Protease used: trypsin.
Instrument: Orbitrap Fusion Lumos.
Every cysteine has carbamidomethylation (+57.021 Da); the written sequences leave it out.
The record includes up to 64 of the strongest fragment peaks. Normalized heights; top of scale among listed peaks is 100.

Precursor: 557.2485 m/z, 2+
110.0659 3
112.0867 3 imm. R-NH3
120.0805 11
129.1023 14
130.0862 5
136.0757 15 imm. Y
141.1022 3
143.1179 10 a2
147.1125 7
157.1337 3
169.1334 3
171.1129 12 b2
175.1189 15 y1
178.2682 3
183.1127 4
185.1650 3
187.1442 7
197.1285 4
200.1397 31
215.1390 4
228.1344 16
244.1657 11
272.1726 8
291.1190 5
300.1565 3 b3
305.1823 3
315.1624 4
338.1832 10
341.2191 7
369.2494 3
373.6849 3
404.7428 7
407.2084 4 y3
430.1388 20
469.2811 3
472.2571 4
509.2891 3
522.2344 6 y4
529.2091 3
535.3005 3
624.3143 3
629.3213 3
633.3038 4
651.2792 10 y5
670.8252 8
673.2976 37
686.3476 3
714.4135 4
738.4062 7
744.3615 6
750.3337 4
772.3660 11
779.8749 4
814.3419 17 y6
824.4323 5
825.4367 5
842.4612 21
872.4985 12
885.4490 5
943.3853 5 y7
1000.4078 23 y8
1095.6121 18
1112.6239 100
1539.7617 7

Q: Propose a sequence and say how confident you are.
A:
* LGEYEDMTR (0.99)
Probable second peptide in the scan: NIIVPGCDPK, charge 2, m/z 556.79; its peaks: y1 147.11, b2 228.13, y2 244.17, b3 341.22, y6 673.30, y7 772.37, y8 885.45